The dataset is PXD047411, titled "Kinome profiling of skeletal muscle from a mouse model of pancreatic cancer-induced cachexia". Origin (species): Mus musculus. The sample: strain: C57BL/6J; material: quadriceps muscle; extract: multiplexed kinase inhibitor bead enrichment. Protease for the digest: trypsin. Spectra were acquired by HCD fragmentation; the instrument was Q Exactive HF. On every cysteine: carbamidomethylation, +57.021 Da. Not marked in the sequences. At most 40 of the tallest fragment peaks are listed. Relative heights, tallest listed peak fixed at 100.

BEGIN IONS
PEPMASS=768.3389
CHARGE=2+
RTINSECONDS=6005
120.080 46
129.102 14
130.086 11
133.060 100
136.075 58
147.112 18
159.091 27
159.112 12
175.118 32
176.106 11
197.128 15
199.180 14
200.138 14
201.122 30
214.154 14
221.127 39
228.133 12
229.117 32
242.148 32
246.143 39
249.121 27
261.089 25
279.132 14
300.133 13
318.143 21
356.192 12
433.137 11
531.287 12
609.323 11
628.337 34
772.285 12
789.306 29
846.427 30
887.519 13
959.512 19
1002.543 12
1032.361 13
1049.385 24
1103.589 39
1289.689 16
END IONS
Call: MEGDLNEMEIQLN, near certain, 99%
PTMs: none; Formula: C62H102N16O25S2; Monoisotopic mass: 1534.6643 Da; Backbone bonds with an ion: 6 of 12; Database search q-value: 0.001; Measured neutral mass: 1534.663 Da; Termini: one end was not made by the enzyme
Assignments:
- 133.060: y1
- 246.143: y2
- 229.117: y2-NH3
- 789.306: b7
- 261.089: b2
- 1049.385: b9
- 1032.361: b9-NH3
- 228.133: y2-H2O
- 772.285: b7-NH3
- 356.192: y3-H2O
- 433.137: b4